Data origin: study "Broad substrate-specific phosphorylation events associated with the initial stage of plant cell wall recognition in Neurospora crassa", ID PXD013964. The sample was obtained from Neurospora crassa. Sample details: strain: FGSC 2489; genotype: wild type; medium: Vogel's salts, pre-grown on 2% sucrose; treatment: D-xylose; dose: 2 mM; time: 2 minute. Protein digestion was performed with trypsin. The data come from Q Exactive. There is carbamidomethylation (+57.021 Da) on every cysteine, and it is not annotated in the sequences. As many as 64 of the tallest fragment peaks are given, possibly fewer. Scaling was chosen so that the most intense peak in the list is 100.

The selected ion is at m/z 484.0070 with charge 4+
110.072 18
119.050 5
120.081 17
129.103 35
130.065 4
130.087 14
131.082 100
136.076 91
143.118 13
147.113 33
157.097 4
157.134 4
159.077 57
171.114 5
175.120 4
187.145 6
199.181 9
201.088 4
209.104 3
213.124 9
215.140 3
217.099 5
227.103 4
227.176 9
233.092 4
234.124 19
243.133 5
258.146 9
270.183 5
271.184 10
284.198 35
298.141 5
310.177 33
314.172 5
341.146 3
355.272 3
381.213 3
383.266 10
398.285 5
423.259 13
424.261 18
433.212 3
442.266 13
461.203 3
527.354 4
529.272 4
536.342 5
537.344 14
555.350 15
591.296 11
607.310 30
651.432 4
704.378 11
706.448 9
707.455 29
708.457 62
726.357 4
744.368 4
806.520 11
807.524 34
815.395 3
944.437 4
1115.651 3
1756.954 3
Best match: KAELIYSALEAHPEAYK (confidence 0.99)
PTMs: none
Monoisotopic mass: 1931.9993 Da
Precursor mass error: -0.2 ppm
Matched intensity: 38%
Protein: phosphoserine transaminase (ser-7, Q7RWH9)
Position in protein: 336-352
Taxon: Neurospora crassa
Observed mass: 1931.999 Da
Stretches of unproven order: K1-L4, Y6-A8, L9-A11, P13-E14
Assigned peaks: y1+ 147.113; y2+ 310.177; y3+ 381.213; y5+ 607.310; y6+ 744.368; y9++ 529.272; b4+ 442.266; b5+ 555.350; y1-H2O+ 129.103; y1-NH3+ 130.087; y6-H2O+ 726.357; b4-H2O+ 424.261; b4-NH3++ 213.124; b5-H2O+ 537.344; a5+ 527.354; int(PEA) 298.141; int(AEL) 314.172; int(PEAY) 461.203; Imm-H 110.072; Imm-Y 136.076